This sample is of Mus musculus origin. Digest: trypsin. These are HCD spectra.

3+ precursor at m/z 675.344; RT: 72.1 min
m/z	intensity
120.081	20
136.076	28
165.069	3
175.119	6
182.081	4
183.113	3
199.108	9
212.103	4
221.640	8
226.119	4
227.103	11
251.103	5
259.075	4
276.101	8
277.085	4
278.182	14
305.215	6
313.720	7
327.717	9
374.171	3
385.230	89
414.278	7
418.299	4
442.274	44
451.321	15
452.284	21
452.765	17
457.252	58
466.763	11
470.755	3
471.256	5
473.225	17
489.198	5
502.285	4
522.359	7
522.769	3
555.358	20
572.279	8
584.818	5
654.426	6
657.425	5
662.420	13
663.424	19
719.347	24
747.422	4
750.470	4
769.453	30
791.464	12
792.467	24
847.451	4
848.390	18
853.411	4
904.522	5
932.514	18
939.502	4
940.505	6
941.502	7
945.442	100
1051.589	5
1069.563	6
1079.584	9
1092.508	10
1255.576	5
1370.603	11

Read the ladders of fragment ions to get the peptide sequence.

Precursor m/z 675.344, charge 3+, neutral mass 2023.010 Da.

From the C-terminus, the y series, with water plus one proton (19.018) as its origin:
y1 175.119: +156.101 = R
y? 457.252: +282.133 = an open gap
y? 572.279: +115.027 = D
y? 719.347: +147.068 = F
y? 848.390: +129.043 = E
y? 945.442: +97.052 = P
y? 1092.508: +147.066 = F
y? 1255.576: +163.068 = Y
y? 1370.603: +115.027 = D
MH+ minus the last y ion: 653.41 = an open gap

b series, read from the N-terminus, beginning at a proton (1.007):
b1 442.274: +441.267 = H with the terminal +304.21
b2 555.358: +113.084 = L/I
b3 654.426: +99.068 = V
b4 769.453: +115.027 = D
b5 932.514: +163.061 = Y
b6 1079.584: +147.070 = F

The steps fix [TMTpro]-HLVDYFPEFD[282.133 Da]R, where a mass stands for residues that they leave open. L is written for L/I.

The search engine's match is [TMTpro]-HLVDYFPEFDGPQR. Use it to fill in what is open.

The gap of 282.133 is GPQ, calculated 282.133.
Calculated mass 2023.012 Da; observed 2023.010 Da.

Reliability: firm
Assigned peaks: imm(F) = 120.081; imm(Y) = 136.076; y1 = 175.119; internal-PE-CO = 199.108; b1++ = 221.640; internal-PQ = 226.119; internal-PE = 227.103; b2++ = 278.182; whole tag = 305.215; b3++ = 327.717; internal-FPE = 374.171; b4++ = 385.230; a1 = 414.278; b1 = 442.274; y4 = 457.252; b5++ = 466.763; y8++ = 473.225; internal-PEFD = 489.198; b2 = 555.358; y5 = 572.279; b3 = 654.426; y6 = 719.347; b4 = 769.453; y7 = 848.390; a5 = 904.522; b5 = 932.514; y8 = 945.442; a6 = 1051.589; b6 = 1079.584; y9 = 1092.508; y10 = 1255.576; y11 = 1370.603